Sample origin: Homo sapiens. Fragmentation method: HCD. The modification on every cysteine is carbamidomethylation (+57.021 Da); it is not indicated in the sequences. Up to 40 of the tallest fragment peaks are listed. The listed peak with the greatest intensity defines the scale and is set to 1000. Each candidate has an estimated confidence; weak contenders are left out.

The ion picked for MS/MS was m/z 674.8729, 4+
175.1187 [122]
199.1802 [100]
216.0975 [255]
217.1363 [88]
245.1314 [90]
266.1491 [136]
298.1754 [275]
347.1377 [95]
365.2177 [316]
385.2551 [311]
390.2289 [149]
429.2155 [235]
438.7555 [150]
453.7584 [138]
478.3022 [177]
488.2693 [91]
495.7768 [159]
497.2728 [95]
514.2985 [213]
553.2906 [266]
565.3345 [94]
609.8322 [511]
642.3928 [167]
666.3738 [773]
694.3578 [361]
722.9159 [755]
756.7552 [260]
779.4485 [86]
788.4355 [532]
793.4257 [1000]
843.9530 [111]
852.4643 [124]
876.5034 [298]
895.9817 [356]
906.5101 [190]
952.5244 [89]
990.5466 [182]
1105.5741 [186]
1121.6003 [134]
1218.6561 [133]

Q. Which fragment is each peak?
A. 175.12 -> y1 +R; 385.26 -> y3 +PI; 514.30 -> y4 +E; 642.39 -> y5 +K; 779.45 -> y6 +H; 390.23 -> y6²⁺; 876.50 -> y7 +P; 438.76 -> y7²⁺; 990.55 -> y8 +N; 495.78 -> y8²⁺; 1105.57 -> y9 +D; 553.29 -> y9²⁺; 1218.66 -> y10 +L; 609.83 -> y10²⁺; 666.37 -> y11²⁺ +L; 722.92 -> y12²⁺ +L; 788.44 -> y13²⁺ +M; 852.46 -> y14²⁺ +Q; 895.98 -> y15²⁺ +S; 952.52 -> y16²⁺ +I; 756.76 -> y20³⁺; 298.18 -> b3 +SPL; 429.22 -> b4 +M; 694.36 -> b7 +PPA; 793.43 -> b8 +V; 906.51 -> b9 +I; 1121.60 -> b11 +SQ; 497.27 -> y4-NH3; 843.95 -> y14-NH3²⁺; 216.10 -> internal SQ; 217.14 -> internal LM-CO; 245.13 -> internal LM; 266.15 -> internal PPA; 347.14 -> internal SQM; 365.22 -> internal PPAV; 478.30 -> internal PPAVI; 565.33 -> internal PPAVIS

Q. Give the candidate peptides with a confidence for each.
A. SPLMPPAVISQMLLLDNPHKEPIR, 95%